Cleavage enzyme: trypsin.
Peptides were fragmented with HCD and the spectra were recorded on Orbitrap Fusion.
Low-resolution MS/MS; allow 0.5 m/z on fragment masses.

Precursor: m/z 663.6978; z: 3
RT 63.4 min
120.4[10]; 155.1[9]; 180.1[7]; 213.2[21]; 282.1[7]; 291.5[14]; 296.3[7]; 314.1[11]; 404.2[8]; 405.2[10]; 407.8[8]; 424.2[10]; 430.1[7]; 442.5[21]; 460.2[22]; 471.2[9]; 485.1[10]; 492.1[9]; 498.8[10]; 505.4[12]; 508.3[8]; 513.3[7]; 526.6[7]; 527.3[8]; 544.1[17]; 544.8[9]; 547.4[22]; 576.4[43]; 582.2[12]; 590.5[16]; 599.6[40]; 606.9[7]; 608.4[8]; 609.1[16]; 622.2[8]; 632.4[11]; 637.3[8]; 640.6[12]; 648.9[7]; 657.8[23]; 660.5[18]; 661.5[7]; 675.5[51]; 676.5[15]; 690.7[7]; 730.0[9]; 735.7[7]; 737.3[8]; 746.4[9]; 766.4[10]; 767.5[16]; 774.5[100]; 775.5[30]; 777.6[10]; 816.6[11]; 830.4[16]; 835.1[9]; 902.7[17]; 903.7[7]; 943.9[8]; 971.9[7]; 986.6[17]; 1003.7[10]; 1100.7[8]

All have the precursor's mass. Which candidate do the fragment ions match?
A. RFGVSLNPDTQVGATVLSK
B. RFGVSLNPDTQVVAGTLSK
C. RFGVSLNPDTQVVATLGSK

C, which is RFGVSLNPDTQVVATLGSK.

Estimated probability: 0.99
Peak assignments:
m/z 774.5: y(8) or b(7)
m/z 675.5: y(7)
m/z 576.4: y(6)
m/z 599.6: b(11)-H2O++ or y(12)-H2O++
m/z 547.4: b(5)
m/z 460.2: b(4)
m/z 660.5: b(6)
m/z 902.7: y(9)
m/z 986.6: b(9)
m/z 676.5: y(7) 13C
m/z 505.4: y(5)
m/z 632.4: a(6)
m/z 1003.7: y(10)
m/z 404.2: y(4)
m/z 661.5: b(6) 13C
m/z 903.7: y(9) 13C
m/z 648.9: b(12)-H2O++